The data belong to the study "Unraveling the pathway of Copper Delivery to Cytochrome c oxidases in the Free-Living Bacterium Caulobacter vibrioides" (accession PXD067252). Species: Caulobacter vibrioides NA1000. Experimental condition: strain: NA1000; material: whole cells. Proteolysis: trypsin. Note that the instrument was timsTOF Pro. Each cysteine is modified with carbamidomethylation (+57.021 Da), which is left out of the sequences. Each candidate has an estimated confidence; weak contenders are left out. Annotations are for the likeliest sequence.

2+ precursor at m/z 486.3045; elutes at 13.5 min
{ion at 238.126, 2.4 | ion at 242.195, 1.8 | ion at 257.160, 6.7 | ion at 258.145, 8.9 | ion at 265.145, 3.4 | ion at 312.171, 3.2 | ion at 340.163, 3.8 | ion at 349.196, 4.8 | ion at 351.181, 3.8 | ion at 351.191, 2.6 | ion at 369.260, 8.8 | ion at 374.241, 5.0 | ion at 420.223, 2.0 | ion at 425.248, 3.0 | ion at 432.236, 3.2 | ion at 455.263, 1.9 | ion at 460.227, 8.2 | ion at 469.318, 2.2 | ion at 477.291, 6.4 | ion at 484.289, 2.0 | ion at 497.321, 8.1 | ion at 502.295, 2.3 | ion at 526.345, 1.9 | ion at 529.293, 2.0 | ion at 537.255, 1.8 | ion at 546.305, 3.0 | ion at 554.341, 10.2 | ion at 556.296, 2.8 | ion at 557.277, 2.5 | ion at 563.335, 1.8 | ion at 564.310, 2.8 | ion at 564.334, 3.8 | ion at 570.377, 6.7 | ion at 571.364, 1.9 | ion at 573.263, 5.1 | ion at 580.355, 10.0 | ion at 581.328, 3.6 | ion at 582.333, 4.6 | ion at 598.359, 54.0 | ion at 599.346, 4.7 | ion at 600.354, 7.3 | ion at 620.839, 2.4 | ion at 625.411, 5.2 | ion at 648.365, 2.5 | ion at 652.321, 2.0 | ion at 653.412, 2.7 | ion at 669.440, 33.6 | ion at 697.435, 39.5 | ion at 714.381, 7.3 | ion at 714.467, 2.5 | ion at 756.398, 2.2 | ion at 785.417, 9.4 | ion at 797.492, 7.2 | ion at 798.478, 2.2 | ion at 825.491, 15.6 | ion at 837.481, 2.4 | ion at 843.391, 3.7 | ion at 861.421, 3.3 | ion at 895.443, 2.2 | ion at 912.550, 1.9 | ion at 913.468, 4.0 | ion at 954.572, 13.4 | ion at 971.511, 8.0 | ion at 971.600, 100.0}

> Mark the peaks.
374.241 is y3 | 369.260 is b3 | 497.321 is b4 | 598.359 is b5 | 697.435 is b6 | 825.491 is b7 | 257.160 is y2-H2O | 258.145 is y2-NH3 | 797.492 is y7-H2O | 798.478 is y7-NH3 | 580.355 is b5-H2O | 242.195 is a2 | 669.440 is a6 | 477.291 is p-H2O²⁺ | 971.600 is p

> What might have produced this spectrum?
RIVQTVQK 99%

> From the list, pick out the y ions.
y3.

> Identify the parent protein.
RNA polymerase sigma factor RpoD (rpoD, P52324), residues 399 to 406.

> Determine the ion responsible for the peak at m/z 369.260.
It is b3 at m/z 369.260: the first 3 residues (RIV), charge 1+.

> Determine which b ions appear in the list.
b3, b4, b5, b6 and b7.